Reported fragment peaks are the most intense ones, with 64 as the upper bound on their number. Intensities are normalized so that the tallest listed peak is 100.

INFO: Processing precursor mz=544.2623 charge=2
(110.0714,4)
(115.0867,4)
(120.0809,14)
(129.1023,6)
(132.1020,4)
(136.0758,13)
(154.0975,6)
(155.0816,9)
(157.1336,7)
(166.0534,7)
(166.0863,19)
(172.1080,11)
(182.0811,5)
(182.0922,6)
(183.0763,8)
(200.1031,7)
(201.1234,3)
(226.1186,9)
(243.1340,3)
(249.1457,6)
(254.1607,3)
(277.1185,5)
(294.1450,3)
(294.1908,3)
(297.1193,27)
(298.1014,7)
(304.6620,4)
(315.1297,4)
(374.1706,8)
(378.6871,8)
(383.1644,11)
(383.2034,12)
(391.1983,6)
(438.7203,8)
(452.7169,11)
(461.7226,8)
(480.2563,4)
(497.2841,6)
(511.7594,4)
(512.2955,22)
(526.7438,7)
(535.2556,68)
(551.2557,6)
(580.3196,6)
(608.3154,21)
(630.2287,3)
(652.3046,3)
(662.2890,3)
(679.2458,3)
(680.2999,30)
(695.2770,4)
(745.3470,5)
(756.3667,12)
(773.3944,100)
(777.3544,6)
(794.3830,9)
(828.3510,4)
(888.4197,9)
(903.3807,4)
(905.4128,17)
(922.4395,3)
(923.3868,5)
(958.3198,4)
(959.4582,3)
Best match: QADPREPQF
Confidence in the match: 0.99
Formula: C47H70N14O16
Monoisotopic mass: 1086.5094 Da
Precursor mass error: +0.6 ppm
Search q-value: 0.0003
From protein: DENN domain-containing protein 5A (DENND5A, Q6IQ26)
Position in protein: 109-117
Order not fixed by the main ion series: P4-E6
Marked peaks: y1 = 166.0863, y2 = 294.1450, y3 = 391.1983, y6 = 773.3944, y7 = 888.4197, y8 = 959.4582, b2 = 200.1031, b3 = 315.1297, b7 = 794.3830, b8 = 922.4395, b8++ = 461.7226, y2-NH3 = 277.1185, y3-NH3 = 374.1706, y6-NH3 = 756.3667, y6-NH3++ = 378.6871, b2-H2O = 182.0922, b2-NH3 = 183.0763, b3-H2O = 297.1193, b3-NH3 = 298.1014, b5-NH3 = 551.2557, b6-NH3 = 680.2999, b7-NH3 = 777.3544, b8-NH3 = 905.4128, b8-H2O++ = 452.7169, a2 = 172.1080, prec-H2O++ = 535.2556, PQ internal = 226.1186, PR internal = 254.1607, PRE internal = 383.2034, PREP internal = 480.2563, PREPQ internal = 608.3154, imm(F) = 120.0809

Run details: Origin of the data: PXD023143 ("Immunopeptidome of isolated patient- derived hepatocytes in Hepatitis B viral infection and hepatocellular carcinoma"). The specimen is from Homo sapiens. Recorded for this sample: extract: HLA-I bound peptides (immunoprecipitation). The peptides were analyzed without enzymatic digestion. Run on Orbitrap Fusion Lumos, fragmented with HCD.